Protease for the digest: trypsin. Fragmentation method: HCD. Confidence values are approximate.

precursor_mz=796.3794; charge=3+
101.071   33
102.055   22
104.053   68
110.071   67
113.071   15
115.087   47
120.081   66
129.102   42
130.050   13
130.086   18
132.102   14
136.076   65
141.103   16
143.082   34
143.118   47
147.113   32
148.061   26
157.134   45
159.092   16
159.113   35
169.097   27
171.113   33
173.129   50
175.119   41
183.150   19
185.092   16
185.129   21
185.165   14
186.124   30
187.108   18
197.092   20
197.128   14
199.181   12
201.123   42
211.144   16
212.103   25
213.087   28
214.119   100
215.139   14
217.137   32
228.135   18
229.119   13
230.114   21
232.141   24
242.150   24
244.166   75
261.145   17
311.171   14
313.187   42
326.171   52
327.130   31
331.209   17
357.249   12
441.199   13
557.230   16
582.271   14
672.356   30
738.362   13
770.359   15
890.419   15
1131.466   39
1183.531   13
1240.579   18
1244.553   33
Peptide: SGDHLYADNTGIILSEDPLDIE, probability 0.60
Measured neutral mass: 2386.116 Da
Labelled peaks: imm H (110.071), imm Y (136.076), b11 (1131.466), b12 (1244.553), y1 (148.061), imm E (102.055), y2 (261.145), b11-H2O++ (557.230), y1-H2O (130.050)